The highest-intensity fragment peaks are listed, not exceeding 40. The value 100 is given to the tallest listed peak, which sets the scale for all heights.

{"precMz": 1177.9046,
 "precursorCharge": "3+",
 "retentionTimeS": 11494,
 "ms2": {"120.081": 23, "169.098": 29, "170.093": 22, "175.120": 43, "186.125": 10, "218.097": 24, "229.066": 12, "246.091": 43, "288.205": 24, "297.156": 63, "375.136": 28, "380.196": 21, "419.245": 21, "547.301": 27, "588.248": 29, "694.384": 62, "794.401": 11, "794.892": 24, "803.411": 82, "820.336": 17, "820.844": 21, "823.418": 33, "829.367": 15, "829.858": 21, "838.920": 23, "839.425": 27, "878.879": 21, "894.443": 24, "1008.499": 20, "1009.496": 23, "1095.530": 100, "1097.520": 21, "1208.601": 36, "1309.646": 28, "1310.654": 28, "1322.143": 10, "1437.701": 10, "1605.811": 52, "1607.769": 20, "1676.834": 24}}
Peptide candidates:
#1 NMENVDAMGVHTGDSVVVAPAQTLSNAEFQMLR [0.99]
Mods: none | Molecular formula: C148H239N43O51S3 | Theoretical neutral mass: 3530.6592 Da | Mass error: +9.3 ppm | Intensity explained: 89% | Taxon: Homo sapiens | Order taken from the database: N1-M2, N4-V5, D6-V16, P20-A21
What each peak is: {"y9": 1095.530, "y14^2": 803.411, "int(PAQ)": 297.156, "y5": 694.384, "y14": 1605.811, "y1": 175.120, "b2": 246.091, "y10": 1208.601, "y6": 823.418, "int(AP)": 169.098, "b5": 588.248, "b3": 375.136, "y11 iso1": 1310.654, "y11": 1309.646, "y4": 547.301, "y15^2 iso1": 839.425, "y14-NH3^2": 794.892, "y2": 288.205, "y15": 1676.834, "y7": 894.443, "a2": 218.097, "immonium F": 120.081, "y15^2": 838.920, "y8 iso1": 1009.496, "y3": 419.245, "b16-NH3^2": 820.844, "b17^2": 878.879, "y8": 1008.499, "b16-H2O^2": 820.336, "b16^2": 829.367, "b2-NH3": 229.066, "y14-H2O^2": 794.401, "y12": 1437.701}

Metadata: The biological source of the sample is Homo sapiens. Fragmentation method: HCD.